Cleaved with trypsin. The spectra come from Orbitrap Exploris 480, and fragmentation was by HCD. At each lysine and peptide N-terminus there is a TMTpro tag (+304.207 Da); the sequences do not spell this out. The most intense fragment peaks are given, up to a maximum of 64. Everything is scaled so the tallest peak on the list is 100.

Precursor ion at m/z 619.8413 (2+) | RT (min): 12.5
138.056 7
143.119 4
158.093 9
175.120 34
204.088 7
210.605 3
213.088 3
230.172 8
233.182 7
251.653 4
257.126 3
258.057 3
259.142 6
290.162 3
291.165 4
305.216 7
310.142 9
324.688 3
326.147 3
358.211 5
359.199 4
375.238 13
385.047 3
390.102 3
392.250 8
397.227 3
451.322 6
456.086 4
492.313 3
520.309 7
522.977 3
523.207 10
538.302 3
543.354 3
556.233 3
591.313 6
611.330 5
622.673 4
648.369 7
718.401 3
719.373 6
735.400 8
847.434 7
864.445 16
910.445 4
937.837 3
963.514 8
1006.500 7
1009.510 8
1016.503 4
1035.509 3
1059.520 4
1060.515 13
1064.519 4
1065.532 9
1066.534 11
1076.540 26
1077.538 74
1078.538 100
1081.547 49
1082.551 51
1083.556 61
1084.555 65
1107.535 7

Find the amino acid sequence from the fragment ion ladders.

With a charge of 2+, the precursor at m/z 619.8413 amounts to 1237.668 Da as a neutral molecule.

y fragments, read from the C-terminus, starting with one water and one proton (19.018):
y1 175.120: +156.102 = R
y3 375.238: +200.118 = a mass that would fit L/I + S, or T + V
y5 591.313: +216.075 = a mass that would fit C + L/I, or D + T, or E + S
y6 719.373: +128.060 = Q
y7 847.434: +128.061 = Q
Spacing between the final y ion and MH+: 391.24 = S with the terminal +304.21

b ions in order from the N-terminus, measured from a proton (1.007):
b1 392.250: +391.243 = S with the terminal +304.21
b2 520.309: +128.059 = Q
b3 648.369: +128.060 = Q
b4 735.400: +87.031 = S
b5 864.445: +129.045 = E
b6 963.514: +99.069 = V
Gap between the last b ion and the whole peptide (MH+, less water): 257.15 = a mass that would fit R + T

From b 963.514, y 175.120 and the neutral mass: 101.05 = T

Match: SQQSEVTR, calculated mass 1237.659 Da.

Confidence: 0.99
Ions assigned:
  175.120 y(1)+
  375.238 y(3)+
  591.313 y(5)+
  719.373 y(6)+
  847.434 y(7)+
  392.250 b(1)+
  520.309 b(2)+
  648.369 b(3)+
  735.400 b(4)+
  864.445 b(5)+
  963.514 b(6)+
  158.093 y(1)-NH3+
  259.142 y(2)-NH3+
  358.211 y(3)-NH3+
  492.313 a(2)+
  611.330 precursor-NH3++
  305.216 intact tag